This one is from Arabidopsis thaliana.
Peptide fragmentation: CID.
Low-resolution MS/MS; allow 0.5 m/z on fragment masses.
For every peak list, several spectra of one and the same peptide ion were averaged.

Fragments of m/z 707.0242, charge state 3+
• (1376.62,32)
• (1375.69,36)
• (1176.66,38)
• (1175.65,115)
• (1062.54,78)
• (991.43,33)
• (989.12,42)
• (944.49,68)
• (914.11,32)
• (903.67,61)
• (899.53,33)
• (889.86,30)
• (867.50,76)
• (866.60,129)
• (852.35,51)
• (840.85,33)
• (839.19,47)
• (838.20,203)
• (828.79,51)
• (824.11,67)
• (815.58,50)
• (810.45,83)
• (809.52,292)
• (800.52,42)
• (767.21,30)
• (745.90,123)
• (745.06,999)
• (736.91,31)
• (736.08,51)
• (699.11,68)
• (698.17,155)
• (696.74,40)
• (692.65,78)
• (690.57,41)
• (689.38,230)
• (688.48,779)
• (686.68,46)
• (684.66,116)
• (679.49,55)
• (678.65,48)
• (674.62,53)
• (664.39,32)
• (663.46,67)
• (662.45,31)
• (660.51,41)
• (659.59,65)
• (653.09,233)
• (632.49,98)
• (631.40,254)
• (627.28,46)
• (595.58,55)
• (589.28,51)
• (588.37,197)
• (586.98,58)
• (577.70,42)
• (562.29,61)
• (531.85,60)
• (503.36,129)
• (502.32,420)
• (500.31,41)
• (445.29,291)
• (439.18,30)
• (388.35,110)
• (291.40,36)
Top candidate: (itraq4)-AAQDSVC(cam)DAIEAIEGGPK(itraq4) [99%]
Modifications: an iTRAQ 4-plex tag on the N-terminus, carbamidomethylation on C7 and an iTRAQ 4-plex tag on K18; Intensity explained: 66%; Bond coverage: 10 of 17; From protein: Coproporphyrinogen-III oxidase 1, chloroplastic (CPX1, Q9LR75); Position in protein: 90-107; Residues the ladder does not order: A1-D8
Fragment matches:
745.06: b13++
688.48: b12++
502.32: y4
809.52: b14++
445.29: y3
631.40: y5
653.09: b11++
838.20: b15++
588.37: b10++
866.60: b16++
503.36: y4 iso1
1175.65: b10
388.35: y2
632.49: y5 iso1
1062.54: b9
944.49: y8
531.85: b9++
815.58: y7
1176.66: b10 iso1
291.40: y1
1375.69: b12
991.43: b8
1376.62: b12 iso1